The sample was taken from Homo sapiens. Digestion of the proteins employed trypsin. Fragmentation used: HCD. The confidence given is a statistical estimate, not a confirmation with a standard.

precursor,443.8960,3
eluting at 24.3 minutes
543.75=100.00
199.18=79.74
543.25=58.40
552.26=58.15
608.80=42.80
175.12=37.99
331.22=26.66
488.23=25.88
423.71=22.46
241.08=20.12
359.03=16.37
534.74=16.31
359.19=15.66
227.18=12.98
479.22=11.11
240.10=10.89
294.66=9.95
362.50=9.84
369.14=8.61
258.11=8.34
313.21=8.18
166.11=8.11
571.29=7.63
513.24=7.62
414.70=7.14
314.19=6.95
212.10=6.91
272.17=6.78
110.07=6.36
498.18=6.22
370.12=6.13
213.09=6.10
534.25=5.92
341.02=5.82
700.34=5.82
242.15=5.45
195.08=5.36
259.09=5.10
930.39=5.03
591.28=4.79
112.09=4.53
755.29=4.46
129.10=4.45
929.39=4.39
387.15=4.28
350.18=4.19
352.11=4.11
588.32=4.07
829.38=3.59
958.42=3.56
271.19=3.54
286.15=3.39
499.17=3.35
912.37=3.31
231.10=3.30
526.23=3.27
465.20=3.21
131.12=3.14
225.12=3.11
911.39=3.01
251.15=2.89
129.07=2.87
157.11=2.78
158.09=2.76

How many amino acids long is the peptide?
It has 10 residues.

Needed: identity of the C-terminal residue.
R = arginine.

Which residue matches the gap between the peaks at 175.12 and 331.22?
Observed 156.10, residue mass 156.10, matched to arginine (R).

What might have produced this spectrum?
1) LLQEEEQERR | 99%

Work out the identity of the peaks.
175.12 y1; 331.22 y2; 166.11 y2^2+; 588.32 y4; 294.66 y4^2+; 359.19 y5^2+; 423.71 y6^2+; 488.23 y7^2+; 552.26 y8^2+; 608.80 y9^2+; 227.18 b2; 157.11 y1-18; 158.09 y1-17; 313.21 y2-18; 314.19 y2-17; 571.29 y4-17; 286.15 y4-17^2+; 700.34 y5-17; 350.18 y5-18^2+; 829.38 y6-17; 414.70 y6-18^2+; 958.42 y7-17; 479.22 y7-18^2+; 543.25 y8-18^2+; 543.75 y8-17^2+; 199.18 a2; 231.10 internal EE-28; 240.10 internal QE-18; 241.08 internal EE-18; 242.15 internal LQ; 258.11 internal QE; 259.09 internal EE; 369.14 internal QEE-18; 387.15 internal QEE; 112.09 Imm-R-17

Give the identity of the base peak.
m/z 543.75 is due to y8-17^2+, that is, the last 8 residues (QEEEQERR), charge 2+ after loss of ammonia.

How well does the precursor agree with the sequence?
Compared with the calculated m/z (443.8968), the error amounts to -1.7 ppm.